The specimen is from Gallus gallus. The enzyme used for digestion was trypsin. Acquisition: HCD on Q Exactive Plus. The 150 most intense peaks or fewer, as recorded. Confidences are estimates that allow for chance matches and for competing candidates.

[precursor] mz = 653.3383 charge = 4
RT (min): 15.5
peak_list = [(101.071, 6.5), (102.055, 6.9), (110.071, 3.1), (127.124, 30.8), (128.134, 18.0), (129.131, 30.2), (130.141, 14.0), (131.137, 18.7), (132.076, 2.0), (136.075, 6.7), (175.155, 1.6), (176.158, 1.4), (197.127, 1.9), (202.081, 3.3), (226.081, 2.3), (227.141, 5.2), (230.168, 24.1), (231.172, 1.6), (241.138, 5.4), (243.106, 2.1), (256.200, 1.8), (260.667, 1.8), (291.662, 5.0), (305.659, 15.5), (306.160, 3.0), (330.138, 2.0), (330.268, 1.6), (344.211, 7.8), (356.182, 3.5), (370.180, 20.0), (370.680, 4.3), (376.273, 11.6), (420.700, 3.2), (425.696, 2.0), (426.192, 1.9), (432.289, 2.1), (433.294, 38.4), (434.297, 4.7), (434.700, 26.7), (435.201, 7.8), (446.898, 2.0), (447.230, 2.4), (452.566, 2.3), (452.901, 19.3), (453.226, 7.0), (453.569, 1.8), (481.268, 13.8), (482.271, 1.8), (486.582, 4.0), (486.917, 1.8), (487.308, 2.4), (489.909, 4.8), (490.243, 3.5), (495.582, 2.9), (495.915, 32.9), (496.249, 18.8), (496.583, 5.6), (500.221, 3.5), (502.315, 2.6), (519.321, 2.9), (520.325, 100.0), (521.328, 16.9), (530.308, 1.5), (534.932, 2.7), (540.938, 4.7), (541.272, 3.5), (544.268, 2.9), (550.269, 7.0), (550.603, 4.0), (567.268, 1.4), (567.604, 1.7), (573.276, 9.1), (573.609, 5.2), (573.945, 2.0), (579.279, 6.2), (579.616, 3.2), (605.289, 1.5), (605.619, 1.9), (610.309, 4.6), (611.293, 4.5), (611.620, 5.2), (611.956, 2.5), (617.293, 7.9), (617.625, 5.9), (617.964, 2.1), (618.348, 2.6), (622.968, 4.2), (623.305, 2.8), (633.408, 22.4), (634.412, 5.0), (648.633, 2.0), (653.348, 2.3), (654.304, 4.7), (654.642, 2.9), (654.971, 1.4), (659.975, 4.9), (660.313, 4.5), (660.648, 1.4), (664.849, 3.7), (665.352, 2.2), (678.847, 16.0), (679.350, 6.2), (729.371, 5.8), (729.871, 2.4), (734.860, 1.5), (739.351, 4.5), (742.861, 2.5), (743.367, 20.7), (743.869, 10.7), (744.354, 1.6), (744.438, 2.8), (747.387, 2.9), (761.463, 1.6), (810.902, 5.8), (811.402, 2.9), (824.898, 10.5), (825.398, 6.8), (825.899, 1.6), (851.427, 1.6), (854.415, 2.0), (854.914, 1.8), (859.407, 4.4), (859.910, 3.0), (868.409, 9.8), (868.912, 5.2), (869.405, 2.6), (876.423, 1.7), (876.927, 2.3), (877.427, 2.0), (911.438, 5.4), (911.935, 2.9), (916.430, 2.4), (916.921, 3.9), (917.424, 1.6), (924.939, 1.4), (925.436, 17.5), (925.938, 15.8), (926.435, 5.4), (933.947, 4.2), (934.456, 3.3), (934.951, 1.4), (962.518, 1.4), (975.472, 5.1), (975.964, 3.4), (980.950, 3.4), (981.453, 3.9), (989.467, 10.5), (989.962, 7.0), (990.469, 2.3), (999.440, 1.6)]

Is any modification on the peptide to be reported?
Yes: a TMT 6/10/11-plex tag on the N-terminus, a TMT 6/10/11-plex tag on K7 and a TMT 6/10/11-plex tag on K16.

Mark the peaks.
y3 = 520.325, y2 = 433.294, b8^3+ = 495.915, reporter = 127.124, reporter = 129.131, b5^2+ = 434.700, intact tag = 230.168, y4 = 633.408, b8^2+ = 743.367, b4^2+ = 370.180, b7^3+ = 452.901, b8^3+ iso1 = 496.249, reporter = 131.137, reporter = 128.134, b11^2+ = 925.436, y3 iso1 = 521.328, b7^2+ = 678.847, b11^2+ iso1 = 925.938, b3^2+ = 305.659, reporter = 130.141, b2 = 481.268, y1 = 376.273, b8^2+ iso1 = 743.869, b9^2+ = 824.898, b12^2+ = 989.467, b11^3+ = 617.293, b1 = 344.211, b5^2+ iso1 = 435.201, b9^3+ = 550.269, b12^2+ iso1 = 989.962, imm(E) = 102.055, b9^2+ iso1 = 825.398, imm(Y) = 136.075, imm(Q) = 101.071, b10^3+ = 579.279, b7^2+ iso1 = 679.350, b11^3+ iso1 = 617.625, b8^3+ iso2 = 496.583, b2^2+ = 241.138, b11^2+ iso2 = 926.435, y4 iso1 = 634.412, b12^3+ = 659.975, y2 iso1 = 434.297, b3 = 610.309, b4 = 739.351, b12^3+ iso1 = 660.313, b10-H2O^2+ = 859.407, b4^2+ iso1 = 370.680, b9^3+ iso1 = 550.603, b11-NH3^2+ = 916.921, b12-NH3^2+ iso1 = 981.453, b6^2+ = 500.221, b12-NH3^2+ = 980.950, int(SN) = 202.081, b10^3+ iso1 = 579.616, imm(H) = 110.071, b3^2+ iso1 = 306.160, b10-H2O^2+ iso1 = 859.910, int(EEMK[TMT6plex]) = 747.387, y5-NH3 = 744.438, y3-H2O = 502.315, int(EMK[TMT6plex]) = 618.348, b11-H2O^2+ = 916.430, int(K[TMT6plex]E) = 487.308, b12^2+ iso2 = 990.469, int(NQ) = 243.106, b11^3+ iso2 = 617.964, int(SNQ) = 330.138, b5-H2O^2+ = 425.696, y3^2+ = 260.667, b2 iso1 = 482.271, b9^2+ iso2 = 825.899, intact tag iso1 = 231.172, b11-NH3^2+ iso1 = 917.424, b6 = 999.440, y5 = 761.463, b8-NH3^2+ = 734.860, b12^3+ iso2 = 660.648

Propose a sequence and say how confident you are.
[TMT6plex]-NHEEEMK[TMT6plex]EYSNQLSGK[TMT6plex]
P(correct): 0.99